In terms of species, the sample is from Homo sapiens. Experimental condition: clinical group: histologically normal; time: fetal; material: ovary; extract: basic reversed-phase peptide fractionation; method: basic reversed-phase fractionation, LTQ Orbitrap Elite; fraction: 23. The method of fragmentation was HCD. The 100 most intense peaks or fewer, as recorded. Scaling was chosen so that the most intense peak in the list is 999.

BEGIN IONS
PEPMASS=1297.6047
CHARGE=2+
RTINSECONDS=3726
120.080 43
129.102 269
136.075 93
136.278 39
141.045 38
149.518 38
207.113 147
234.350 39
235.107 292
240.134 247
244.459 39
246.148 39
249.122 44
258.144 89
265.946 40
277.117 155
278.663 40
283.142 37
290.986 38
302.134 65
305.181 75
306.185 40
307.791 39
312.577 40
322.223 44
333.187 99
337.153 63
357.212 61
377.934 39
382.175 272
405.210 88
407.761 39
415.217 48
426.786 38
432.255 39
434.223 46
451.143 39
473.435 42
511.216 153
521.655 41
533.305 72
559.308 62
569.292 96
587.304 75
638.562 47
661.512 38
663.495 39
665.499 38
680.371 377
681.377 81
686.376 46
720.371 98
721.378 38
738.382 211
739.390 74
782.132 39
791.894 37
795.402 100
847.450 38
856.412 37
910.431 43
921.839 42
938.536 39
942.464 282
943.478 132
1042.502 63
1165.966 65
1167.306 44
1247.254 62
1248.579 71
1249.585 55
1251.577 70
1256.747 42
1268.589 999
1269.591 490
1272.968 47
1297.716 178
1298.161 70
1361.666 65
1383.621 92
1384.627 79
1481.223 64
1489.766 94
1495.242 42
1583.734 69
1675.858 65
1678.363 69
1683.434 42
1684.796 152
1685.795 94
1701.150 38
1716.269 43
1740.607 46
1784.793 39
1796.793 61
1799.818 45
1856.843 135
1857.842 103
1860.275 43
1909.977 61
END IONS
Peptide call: AYFEKVGDTSLDPNDFDFTVTGR
Estimated probability: 99%
Mods: none; Calculated mass: 2593.1973 Da; Matched intensity: 61%; Backbone bonds with an ion: 15 of 22; From protein: Methyl-CpG-binding protein 2 (MECP2, P51608); Protein positions: 140-162; Neutral mass: 2593.195 Da; Order taken from the database: A1-Y2, K5-V6, S10-L11, P13-D15, T21-R23
What each peak is:
m/z 120.080: immonium F
m/z 136.075: immonium Y
m/z 207.113: a2
m/z 235.107: b2
m/z 240.134: int EK-H2O
m/z 249.122: int FT
m/z 258.144: int EK
m/z 277.117: int FE
m/z 333.187: y3
m/z 357.212: int EKV
m/z 382.175: b3
m/z 405.210: int FEK
m/z 432.255: y4
m/z 511.216: b4
m/z 533.305: y5
m/z 680.371: y6
m/z 681.377: y6 iso1
m/z 720.371: b6-H2O
m/z 721.378: b6-H2O iso1
m/z 738.382: b6
m/z 739.390: b6 iso1
m/z 795.402: b7
m/z 910.431: b8
m/z 942.464: y8
m/z 1042.502: y19 2+
m/z 1251.577: y11-NH3
m/z 1268.589: y11
m/z 1269.591: y11 iso1
m/z 1383.621: y12
m/z 1384.627: y12 iso1
m/z 1583.734: y14
m/z 1684.796: y15
m/z 1685.795: y15 iso1
m/z 1799.818: b16
m/z 1856.843: y17
m/z 1857.842: y17 iso1